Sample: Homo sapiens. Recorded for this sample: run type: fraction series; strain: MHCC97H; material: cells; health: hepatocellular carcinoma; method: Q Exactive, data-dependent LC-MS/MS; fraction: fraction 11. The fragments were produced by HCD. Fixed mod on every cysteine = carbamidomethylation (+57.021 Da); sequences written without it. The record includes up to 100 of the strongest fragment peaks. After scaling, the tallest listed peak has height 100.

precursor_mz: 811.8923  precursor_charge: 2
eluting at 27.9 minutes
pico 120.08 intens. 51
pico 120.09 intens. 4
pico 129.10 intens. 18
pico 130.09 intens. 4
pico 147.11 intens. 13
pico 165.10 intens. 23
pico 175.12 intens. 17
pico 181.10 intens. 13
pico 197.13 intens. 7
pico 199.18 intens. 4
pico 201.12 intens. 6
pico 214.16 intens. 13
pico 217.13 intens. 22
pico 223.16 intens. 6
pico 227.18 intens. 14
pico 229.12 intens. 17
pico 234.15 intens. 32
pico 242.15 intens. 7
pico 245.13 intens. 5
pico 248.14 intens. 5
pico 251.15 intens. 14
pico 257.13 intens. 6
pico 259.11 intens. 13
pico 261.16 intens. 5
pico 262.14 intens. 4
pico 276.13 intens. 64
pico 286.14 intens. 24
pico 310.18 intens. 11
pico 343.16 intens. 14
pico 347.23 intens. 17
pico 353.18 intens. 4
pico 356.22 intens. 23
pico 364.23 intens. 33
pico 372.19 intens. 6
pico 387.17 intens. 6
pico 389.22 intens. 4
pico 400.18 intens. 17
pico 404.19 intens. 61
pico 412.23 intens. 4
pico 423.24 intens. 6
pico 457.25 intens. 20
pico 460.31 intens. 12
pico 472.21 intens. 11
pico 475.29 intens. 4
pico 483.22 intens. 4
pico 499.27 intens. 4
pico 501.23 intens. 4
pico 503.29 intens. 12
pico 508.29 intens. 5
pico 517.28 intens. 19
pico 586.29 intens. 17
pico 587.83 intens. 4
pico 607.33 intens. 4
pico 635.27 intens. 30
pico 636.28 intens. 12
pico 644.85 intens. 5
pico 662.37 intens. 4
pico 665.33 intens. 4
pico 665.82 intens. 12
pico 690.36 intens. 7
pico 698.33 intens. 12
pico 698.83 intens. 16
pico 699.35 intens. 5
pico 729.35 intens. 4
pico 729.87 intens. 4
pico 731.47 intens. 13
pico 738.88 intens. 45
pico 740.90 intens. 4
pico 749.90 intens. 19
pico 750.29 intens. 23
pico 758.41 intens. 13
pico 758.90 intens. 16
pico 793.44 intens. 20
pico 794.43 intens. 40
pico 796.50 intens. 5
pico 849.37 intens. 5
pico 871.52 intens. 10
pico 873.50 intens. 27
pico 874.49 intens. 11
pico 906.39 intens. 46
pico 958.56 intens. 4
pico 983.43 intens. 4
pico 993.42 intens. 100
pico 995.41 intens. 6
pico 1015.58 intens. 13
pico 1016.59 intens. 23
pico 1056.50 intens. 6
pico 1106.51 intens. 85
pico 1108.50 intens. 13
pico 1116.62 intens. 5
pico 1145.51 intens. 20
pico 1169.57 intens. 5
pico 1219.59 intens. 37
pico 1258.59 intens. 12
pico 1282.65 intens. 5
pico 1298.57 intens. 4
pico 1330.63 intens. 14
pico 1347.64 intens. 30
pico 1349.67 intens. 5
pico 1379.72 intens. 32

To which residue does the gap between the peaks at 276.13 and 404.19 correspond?
Observed difference: 128.06. Matching residue: glutamine (Q). Residue mass: 128.06.

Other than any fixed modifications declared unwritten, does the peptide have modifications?
No modifications to list.

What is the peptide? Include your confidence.
FQQILSGVDYCHR, 99%

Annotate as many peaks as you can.
| m/z | ion |
|---|---|
| 993.42 | y8+ |
| 1106.51 | y9+ |
| 276.13 | b2+ |
| 404.19 | b3+ |
| 120.08 | immonium F |
| 906.39 | y7+ |
| 1219.59 | y10+ |
| 1347.64 | y11+ |
| 635.27 | y4+ |
| 517.28 | b4+ |
| 175.12 | y1+ |
| 1330.63 | y11-NH3+ |
| 227.18 | IL internal |
| 214.16 | QI-CO internal |
| 259.11 | b2-NH3+ |
| 665.82 | y11-NH3++ |
| 472.21 | y3+ |
| 242.15 | QI internal |
| 257.13 | QQ internal |
| 387.17 | b3-NH3+ |
| 201.12 | LS internal |
| 248.14 | a2+ |
| 849.37 | y6+ |
| 665.33 | y11-H2O++ |
| 729.35 | y12-H2O++ |
| 499.27 | b4-H2O+ |
| 199.18 | IL-CO internal |

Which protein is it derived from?
5'-AMP-activated protein kinase catalytic subunit alpha-1 (PRKAA1, Q13131), residues 131 to 143.